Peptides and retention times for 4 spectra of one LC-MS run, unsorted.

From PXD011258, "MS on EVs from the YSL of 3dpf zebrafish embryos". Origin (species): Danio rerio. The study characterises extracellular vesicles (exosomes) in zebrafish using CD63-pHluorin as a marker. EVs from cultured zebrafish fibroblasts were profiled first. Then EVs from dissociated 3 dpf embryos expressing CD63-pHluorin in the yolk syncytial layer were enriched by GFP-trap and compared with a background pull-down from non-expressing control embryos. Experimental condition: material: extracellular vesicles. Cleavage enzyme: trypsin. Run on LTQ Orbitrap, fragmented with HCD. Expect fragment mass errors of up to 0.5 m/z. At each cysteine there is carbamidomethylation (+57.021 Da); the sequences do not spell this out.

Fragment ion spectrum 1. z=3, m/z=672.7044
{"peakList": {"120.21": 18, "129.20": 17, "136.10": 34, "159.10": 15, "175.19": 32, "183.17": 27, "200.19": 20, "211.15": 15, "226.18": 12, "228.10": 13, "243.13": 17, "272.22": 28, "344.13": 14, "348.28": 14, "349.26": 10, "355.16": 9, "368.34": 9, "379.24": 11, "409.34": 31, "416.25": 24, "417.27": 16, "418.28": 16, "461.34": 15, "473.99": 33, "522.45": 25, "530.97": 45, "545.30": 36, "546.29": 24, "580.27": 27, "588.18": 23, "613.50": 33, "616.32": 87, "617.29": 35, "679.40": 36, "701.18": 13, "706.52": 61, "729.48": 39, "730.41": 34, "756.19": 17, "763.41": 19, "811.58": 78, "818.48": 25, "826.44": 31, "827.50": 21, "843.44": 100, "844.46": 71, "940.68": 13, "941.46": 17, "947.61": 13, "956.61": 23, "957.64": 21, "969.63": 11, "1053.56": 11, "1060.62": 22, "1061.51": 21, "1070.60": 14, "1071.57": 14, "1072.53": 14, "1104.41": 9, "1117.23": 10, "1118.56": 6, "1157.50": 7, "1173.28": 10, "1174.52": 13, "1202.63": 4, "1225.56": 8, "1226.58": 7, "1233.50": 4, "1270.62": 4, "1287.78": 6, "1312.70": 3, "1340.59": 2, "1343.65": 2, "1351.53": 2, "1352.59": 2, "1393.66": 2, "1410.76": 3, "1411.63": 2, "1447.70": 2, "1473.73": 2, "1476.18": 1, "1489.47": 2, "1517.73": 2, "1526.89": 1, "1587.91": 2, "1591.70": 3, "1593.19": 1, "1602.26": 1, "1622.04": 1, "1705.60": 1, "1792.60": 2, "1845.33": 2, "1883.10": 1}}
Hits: {"LPHLAGTQQNLNLAEQIR": "99%"}
Matched peaks: 175.19 [y1], 183.17 [a2], 211.15 [b2], 348.28 [b3], 416.25 [y3], 461.34 [b4], 473.99 [b9²⁺], 530.97 [b10²⁺], 545.30 [y4], 616.32 [y5], 617.29 [y5 iso1], 701.18 [b13²⁺], 729.48 [y6], 818.48 [b8], 843.44 [y7], 956.61 [y8], 1053.56 [y9-NH3], 1060.62 [b10], 1070.60 [y9], 1270.62 [b12-NH3], 1287.78 [b12], 1410.76 [y12-NH3], 1411.63 [y12-NH3 iso1]
Eluted at 79.1 min

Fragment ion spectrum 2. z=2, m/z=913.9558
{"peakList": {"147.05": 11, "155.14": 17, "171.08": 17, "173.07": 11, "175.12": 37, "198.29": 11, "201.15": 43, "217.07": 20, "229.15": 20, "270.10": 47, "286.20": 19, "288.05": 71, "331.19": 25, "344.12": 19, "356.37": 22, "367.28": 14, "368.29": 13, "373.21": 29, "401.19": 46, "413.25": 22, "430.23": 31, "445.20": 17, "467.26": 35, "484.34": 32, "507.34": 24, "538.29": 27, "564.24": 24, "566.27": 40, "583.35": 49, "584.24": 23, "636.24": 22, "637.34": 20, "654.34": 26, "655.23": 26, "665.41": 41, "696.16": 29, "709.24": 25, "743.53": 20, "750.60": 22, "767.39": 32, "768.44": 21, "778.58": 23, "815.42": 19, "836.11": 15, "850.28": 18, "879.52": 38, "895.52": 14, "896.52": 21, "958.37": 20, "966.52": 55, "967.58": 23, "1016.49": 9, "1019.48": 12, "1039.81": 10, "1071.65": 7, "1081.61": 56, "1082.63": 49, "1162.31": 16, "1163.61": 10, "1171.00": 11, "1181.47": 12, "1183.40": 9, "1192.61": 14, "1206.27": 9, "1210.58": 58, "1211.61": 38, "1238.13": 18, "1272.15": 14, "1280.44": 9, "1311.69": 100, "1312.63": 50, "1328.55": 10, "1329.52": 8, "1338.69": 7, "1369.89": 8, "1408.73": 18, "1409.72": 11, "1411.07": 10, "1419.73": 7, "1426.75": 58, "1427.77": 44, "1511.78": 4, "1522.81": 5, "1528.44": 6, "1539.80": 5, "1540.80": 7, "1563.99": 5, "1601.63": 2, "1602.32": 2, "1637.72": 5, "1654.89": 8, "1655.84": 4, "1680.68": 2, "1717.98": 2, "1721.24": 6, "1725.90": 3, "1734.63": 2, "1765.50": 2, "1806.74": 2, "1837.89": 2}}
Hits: {"ATDLDTEDSTLTYIIR": "99%"}
Matched peaks: 155.14 [b2-H2O], 173.07 [b2], 175.12 [y1], 270.10 [b3-H2O or y2-H2O], 288.05 [b3 or y2], 373.21 [a4], 401.19 [b4 or y3], 564.24 [y4], 665.41 [y5], 778.58 [y6], 879.52 [y7], 966.52 [y8], 967.58 [y8 iso1], 1081.61 [y9], 1192.61 [y10-H2O], 1210.58 [y10], 1211.61 [y10 iso1], 1311.69 [y11], 1312.63 [y11 iso1], 1426.75 [y12], 1427.77 [y12 iso1], 1511.78 [a14], 1522.81 [y13-NH3], 1637.72 [y14-NH3], 1654.89 [y14], 1655.84 [y14 iso1]
Eluted at 96.1 min

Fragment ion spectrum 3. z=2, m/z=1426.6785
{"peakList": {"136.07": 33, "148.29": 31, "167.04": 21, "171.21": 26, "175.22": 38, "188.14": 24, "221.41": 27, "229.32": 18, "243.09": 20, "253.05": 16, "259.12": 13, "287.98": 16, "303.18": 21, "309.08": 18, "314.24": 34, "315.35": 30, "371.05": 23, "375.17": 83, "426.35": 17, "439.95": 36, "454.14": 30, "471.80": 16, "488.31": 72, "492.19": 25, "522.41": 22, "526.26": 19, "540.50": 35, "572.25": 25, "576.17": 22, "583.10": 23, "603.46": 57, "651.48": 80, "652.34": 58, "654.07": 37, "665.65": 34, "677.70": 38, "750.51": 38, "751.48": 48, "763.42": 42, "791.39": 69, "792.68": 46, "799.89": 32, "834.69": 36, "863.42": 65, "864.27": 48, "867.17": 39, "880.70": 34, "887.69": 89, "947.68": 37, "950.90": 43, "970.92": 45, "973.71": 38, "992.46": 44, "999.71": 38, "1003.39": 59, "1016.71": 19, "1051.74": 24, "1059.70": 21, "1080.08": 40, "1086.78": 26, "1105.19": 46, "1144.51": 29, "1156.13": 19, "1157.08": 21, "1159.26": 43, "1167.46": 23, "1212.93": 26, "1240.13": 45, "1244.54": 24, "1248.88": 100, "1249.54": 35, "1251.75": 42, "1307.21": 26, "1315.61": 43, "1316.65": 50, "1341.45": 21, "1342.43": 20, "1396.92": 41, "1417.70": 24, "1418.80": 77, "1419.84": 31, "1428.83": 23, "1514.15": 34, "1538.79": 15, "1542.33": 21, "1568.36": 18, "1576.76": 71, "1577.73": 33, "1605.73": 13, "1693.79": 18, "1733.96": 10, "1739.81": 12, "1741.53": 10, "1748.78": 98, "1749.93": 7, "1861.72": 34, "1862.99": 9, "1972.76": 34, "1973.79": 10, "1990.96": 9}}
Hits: {"AVADYTLEQIGDCTGNQEHVYLSLR": "99%"}
Matched peaks: 136.07 [Y immonium], 171.21 [b2], 175.22 [y1], 375.17 [y3], 488.31 [y4], 492.19 [a5], 651.48 [y5], 750.51 [y6], 863.42 [b8], 887.69 [y7], 1016.71 [y8], 1144.51 [b11-NH3], 1248.88 [y21²⁺], 1315.61 [y11], 1417.70 [p-H2O²⁺], 1576.76 [y13], 1577.73 [y13 iso1], 1748.78 [y15], 1749.93 [y15 iso1], 1861.72 [y16]
Eluted at 95.9 min

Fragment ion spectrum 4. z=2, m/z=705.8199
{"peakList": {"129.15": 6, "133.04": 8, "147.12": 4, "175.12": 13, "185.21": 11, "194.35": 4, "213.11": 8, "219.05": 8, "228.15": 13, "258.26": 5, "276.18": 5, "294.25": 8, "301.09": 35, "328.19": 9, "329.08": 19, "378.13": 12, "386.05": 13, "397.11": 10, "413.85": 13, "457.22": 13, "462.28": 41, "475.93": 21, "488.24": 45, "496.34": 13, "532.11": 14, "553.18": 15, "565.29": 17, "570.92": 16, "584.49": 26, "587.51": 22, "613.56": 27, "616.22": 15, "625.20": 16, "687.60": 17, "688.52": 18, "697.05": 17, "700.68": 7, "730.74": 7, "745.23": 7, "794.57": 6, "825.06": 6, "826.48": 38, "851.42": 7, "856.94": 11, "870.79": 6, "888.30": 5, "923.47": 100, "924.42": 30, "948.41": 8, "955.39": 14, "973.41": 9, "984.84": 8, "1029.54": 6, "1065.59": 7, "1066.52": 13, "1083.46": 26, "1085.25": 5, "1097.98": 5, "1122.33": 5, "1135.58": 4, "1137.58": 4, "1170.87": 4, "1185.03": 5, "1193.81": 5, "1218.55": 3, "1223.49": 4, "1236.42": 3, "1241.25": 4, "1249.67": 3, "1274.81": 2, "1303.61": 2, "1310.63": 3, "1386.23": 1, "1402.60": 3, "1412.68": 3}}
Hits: {"DPCDPPGTPEAVR": "98%"}
Matched peaks: 175.12 [y1], 185.21 [a2], 213.11 [b2], 413.85 [y8²⁺], 457.22 [y4-NH3], 462.28 [y9²⁺], 488.24 [b4], 697.05 [p-H2O²⁺], 826.48 [y8], 923.47 [y9], 924.42 [y9 iso1], 1066.52 [b10], 1137.58 [b11], 1218.55 [b12-H2O], 1236.42 [b12]
Eluted at 39.1 min